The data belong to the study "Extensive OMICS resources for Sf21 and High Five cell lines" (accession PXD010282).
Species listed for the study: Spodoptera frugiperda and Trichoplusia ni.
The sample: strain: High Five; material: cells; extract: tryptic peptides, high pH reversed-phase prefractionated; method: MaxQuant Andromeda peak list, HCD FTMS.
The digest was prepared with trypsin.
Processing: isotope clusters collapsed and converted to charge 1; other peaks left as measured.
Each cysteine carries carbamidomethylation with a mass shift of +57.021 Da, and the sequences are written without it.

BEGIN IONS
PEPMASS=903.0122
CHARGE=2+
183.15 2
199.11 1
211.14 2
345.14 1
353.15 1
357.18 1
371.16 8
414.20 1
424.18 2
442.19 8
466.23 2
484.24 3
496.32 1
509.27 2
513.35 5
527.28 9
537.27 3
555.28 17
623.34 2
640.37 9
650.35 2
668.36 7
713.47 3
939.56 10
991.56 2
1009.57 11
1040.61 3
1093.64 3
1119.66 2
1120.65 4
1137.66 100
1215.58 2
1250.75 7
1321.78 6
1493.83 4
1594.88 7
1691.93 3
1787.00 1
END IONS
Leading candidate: LPTGDAIPTPETVPLRK
ID confidence: 0.99
Modified residues: none
Formula: C81H137N21O25
Theoretical neutral mass: 1804.0094 Da
Explained intensity: 90%
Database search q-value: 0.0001
Residues the ladder does not order: G4-D5, P10-E11, T12-V13, P14-K17
Interpreted peaks: a_2 = 183.15, int. PT = 199.11, b_2 = 211.14, int. TGDA = 345.14, int. GDAI = 357.18, int. PTGD = 371.16, int. PTGDA = 442.19, b_5-H2O = 466.23, b_5 = 484.24, y_4-NH3 = 496.32, y_4 = 513.35, a_6 = 527.28, b_6-H2O = 537.27, b_6 = 555.28, a_7 = 640.37, b_7-H2O = 650.35, b_7 = 668.36, y_6 = 713.47, y_8 = 939.56, y_9 = 1040.61, y_10-H2O = 1119.66, y_10-NH3 = 1120.65, y_10 = 1137.66, y_11 = 1250.75, y_12 = 1321.78, y_14 = 1493.83, y_15 = 1594.88, y_16 = 1691.93